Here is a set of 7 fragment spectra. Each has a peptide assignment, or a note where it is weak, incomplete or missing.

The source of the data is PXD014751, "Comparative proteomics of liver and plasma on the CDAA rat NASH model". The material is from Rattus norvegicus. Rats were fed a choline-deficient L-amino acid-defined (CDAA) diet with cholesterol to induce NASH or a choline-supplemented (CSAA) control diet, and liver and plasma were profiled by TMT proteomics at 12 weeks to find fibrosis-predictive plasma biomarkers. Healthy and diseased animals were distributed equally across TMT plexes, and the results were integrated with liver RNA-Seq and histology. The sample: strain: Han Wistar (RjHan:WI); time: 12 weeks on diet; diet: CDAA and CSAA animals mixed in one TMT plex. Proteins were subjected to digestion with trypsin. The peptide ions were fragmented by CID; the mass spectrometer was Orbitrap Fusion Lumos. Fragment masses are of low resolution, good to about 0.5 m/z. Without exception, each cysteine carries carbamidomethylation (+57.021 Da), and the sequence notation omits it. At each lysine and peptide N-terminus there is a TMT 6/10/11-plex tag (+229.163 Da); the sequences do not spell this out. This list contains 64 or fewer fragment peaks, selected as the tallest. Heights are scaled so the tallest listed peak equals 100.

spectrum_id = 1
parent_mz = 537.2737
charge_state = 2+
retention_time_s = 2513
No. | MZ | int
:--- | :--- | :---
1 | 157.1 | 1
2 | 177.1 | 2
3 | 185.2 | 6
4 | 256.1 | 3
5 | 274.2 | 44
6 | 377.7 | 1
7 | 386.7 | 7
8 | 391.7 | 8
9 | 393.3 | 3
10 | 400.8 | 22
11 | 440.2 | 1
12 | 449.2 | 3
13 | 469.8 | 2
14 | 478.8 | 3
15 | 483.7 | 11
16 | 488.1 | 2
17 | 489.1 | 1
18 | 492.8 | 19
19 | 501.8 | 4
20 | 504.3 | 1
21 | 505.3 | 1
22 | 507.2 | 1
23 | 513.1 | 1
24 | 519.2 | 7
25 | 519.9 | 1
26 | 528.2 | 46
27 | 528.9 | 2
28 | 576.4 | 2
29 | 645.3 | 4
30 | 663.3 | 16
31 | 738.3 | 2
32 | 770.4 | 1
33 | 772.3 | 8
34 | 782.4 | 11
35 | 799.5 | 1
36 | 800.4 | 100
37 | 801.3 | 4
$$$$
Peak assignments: y2 (177.1) | y3-H2O (256.1) | y3 (274.2) | b6-H2O²⁺ (391.7) | y4-H2O (393.3) | b6²⁺ (400.8) | b7²⁺ (449.2) | b8-H2O²⁺ (483.7) | b8²⁺ (492.8) | precursor-H2O²⁺ (528.2) | b4 (576.4) | b5-H2O (645.3) | b5 (663.3) | b6-H2O (782.4) | b6 (800.4) | b6+i (801.3)
Suggested sequence: TASSSHPSA
Probability: 0.90

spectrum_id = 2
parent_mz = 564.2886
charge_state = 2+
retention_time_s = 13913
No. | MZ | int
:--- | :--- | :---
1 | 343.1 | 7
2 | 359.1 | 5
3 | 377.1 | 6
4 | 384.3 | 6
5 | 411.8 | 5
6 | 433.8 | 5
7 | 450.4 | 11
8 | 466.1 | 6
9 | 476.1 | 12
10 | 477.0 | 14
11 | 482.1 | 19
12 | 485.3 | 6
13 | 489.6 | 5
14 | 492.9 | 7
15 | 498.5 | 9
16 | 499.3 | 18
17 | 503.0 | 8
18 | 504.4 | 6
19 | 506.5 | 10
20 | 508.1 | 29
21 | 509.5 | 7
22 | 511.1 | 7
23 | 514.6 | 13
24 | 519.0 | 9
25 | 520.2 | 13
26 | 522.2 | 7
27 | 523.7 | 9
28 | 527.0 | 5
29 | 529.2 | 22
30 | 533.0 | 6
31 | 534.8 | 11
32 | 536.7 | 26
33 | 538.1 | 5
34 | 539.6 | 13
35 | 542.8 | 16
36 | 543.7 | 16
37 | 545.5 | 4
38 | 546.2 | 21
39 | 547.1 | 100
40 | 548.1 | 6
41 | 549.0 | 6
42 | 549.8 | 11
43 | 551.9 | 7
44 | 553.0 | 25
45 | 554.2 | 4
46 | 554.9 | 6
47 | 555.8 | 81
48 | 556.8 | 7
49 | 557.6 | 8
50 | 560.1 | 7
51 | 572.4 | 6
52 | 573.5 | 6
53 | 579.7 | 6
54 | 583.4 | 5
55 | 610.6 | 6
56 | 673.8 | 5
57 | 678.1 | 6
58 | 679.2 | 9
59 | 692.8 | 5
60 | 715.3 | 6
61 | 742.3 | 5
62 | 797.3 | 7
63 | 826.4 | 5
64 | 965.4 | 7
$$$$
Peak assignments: no ion series assigned
Suggested sequence: no confident match

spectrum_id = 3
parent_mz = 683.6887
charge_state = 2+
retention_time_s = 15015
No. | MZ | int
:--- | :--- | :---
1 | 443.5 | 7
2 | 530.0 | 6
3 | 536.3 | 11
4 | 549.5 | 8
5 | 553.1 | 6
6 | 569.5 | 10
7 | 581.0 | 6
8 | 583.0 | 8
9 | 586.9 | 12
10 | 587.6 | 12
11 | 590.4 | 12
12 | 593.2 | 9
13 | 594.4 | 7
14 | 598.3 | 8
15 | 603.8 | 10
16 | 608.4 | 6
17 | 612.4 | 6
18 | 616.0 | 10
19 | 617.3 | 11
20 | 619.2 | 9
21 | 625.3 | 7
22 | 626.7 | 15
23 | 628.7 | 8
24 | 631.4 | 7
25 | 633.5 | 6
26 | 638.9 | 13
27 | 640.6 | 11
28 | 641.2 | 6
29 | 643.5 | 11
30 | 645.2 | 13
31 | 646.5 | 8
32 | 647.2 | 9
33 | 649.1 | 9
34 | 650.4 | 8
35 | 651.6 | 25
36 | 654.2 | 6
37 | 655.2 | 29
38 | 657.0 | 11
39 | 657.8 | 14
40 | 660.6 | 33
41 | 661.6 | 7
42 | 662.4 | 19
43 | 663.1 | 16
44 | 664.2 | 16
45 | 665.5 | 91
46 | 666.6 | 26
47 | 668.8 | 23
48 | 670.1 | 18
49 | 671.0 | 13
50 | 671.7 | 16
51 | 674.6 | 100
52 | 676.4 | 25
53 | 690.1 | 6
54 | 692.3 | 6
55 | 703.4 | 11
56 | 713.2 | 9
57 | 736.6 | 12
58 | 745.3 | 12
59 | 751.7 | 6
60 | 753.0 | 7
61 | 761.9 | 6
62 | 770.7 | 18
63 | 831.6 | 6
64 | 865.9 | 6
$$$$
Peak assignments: no ion series assigned
Suggested sequence: unassigned

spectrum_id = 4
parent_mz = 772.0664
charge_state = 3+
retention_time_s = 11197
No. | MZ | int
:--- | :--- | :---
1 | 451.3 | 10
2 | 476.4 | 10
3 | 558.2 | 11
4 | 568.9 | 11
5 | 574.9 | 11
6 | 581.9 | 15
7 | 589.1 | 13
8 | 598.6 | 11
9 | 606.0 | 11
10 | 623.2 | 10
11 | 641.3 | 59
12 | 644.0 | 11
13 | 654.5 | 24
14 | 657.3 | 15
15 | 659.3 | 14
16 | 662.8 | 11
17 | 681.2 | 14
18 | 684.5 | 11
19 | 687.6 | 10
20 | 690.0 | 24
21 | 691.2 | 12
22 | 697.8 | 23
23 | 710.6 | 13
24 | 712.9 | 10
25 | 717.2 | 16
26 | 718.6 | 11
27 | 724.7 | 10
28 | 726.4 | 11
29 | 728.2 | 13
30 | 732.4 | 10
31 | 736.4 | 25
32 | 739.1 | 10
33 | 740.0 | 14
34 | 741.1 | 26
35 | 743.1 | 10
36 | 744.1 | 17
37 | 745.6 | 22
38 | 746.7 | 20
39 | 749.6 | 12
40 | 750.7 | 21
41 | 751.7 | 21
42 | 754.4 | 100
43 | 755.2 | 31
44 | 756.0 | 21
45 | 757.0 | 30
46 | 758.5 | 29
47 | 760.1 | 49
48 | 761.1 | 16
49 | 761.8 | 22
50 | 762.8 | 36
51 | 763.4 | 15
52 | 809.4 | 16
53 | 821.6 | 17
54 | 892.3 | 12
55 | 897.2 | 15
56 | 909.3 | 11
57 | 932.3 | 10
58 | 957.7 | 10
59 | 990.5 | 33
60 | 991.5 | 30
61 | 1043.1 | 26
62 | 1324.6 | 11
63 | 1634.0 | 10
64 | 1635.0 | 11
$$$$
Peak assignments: no ion series assigned
Suggested sequence: not identified

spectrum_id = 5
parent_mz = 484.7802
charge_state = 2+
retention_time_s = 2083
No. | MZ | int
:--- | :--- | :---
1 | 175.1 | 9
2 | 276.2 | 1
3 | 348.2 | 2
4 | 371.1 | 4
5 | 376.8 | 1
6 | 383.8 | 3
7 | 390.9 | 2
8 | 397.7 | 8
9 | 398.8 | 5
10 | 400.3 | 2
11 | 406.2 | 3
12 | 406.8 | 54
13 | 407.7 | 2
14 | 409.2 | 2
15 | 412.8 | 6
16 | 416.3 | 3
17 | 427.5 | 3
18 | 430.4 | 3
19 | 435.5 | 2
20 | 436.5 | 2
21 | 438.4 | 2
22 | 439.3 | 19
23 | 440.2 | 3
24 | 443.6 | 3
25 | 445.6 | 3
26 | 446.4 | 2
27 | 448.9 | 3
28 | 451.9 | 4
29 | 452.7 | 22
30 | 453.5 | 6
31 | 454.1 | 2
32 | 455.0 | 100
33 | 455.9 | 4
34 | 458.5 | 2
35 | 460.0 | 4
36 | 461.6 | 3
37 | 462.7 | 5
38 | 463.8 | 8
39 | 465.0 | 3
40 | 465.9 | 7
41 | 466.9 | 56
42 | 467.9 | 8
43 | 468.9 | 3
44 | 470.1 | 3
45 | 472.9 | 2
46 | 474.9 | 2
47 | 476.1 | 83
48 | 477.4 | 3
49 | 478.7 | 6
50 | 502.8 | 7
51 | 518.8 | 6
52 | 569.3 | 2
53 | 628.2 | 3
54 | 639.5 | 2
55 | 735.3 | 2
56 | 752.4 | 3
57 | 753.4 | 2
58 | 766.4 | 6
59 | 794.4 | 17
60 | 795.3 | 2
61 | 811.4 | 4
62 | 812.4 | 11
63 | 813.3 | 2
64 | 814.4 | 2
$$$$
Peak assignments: no ion series assigned
Suggested sequence: no reliable match

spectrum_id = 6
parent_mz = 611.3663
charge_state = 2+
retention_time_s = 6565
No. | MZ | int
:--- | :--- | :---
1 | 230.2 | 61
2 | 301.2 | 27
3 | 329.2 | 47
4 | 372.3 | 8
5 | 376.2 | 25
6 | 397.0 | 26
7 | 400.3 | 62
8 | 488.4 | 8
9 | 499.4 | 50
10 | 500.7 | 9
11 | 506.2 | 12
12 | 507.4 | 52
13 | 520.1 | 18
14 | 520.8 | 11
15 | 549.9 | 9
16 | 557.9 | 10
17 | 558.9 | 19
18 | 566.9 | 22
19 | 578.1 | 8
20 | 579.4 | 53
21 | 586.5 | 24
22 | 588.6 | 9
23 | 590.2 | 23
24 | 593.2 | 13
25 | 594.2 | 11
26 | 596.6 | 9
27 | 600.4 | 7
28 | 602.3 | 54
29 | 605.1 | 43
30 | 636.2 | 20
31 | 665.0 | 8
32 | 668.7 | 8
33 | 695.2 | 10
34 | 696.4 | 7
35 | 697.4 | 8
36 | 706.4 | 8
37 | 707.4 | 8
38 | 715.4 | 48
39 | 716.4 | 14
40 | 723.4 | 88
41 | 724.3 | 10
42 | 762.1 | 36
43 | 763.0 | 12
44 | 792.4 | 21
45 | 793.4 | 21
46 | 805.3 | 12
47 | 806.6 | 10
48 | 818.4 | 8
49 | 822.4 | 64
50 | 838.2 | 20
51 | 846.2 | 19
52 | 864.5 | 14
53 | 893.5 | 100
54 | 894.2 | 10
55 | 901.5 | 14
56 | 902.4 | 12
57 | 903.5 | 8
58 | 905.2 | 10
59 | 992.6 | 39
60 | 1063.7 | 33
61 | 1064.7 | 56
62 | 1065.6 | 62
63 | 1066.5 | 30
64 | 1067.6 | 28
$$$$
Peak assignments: a1 (301.2) | b1 (329.2) | a2 (372.3) | y1 (376.2) | b2 (400.3) | b3 (499.4) | y2 (507.4) | b4 (586.5) | precursor-H2O²⁺ (602.3) | y3 (636.2) | b5-H2O (697.4) | y4-NH3 (706.4) | b5 (715.4) | b5+i (716.4) | y4 (723.4) | y4+i (724.3) | a6 (818.4) | y5 (822.4) | y6 (893.5)
Suggested sequence: VAVSEMK
Probability: 0.90

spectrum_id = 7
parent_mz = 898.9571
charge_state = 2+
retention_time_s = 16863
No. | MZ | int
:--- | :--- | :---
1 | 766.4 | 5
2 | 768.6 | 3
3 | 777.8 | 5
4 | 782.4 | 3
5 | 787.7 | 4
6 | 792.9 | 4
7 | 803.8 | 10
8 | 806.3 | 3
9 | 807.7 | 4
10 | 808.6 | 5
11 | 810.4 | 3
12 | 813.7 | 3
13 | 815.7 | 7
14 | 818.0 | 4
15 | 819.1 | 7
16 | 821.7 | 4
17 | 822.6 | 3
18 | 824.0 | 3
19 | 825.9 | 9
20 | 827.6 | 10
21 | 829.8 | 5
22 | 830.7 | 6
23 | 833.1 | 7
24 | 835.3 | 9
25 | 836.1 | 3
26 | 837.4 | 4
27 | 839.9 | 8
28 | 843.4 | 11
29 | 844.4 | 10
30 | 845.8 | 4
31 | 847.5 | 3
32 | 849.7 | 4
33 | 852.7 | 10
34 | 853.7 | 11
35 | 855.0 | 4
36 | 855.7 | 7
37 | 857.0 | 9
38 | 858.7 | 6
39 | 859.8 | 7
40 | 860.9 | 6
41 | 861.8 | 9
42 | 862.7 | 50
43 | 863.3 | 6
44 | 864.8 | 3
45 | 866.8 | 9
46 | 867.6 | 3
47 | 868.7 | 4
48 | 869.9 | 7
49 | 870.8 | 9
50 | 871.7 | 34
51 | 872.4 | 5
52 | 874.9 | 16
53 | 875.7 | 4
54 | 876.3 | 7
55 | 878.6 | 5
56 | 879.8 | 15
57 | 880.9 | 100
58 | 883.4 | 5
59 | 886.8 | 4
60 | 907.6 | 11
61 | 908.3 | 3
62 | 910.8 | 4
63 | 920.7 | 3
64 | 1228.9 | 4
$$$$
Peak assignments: no ion series assigned
Suggested sequence: unidentified